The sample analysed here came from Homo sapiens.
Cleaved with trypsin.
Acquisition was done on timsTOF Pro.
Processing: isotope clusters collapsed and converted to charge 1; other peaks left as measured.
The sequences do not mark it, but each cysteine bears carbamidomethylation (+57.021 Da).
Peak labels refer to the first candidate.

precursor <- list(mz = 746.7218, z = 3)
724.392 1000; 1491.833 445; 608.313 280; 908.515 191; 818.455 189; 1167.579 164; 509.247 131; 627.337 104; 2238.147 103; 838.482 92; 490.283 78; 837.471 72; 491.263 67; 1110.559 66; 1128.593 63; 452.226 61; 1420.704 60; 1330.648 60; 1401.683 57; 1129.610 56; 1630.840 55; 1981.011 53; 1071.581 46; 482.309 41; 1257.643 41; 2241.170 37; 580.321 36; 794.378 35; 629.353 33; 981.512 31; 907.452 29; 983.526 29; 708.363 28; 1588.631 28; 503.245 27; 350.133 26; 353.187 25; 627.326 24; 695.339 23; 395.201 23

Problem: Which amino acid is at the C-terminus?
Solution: It is arginine (R).

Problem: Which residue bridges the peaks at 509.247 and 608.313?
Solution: Gap: 99.066 | Match: valine (V) | Residue mass: 99.068

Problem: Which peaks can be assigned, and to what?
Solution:
internal YEG	350.133
b7++	353.187
b4+	395.201
internal VTHN	452.226
y4+	490.283
b9++	491.263
b5+	509.247
a6+	580.321
b6+	608.313
y5+	627.337
y6+	724.392
b8+	818.455
y7+	837.471
y8+	908.515
b9+	981.512
y9+	1071.581
b10+	1110.559
y10+	1128.593
b11+	1167.579
y11+	1257.643
b12+	1330.648
b13+	1401.683
y12+	1420.704
y14+	1630.840
y17+	1981.011
parent+	2238.147

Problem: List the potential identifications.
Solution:
1. GVTHNVPIYEGYALPHAIMR: confident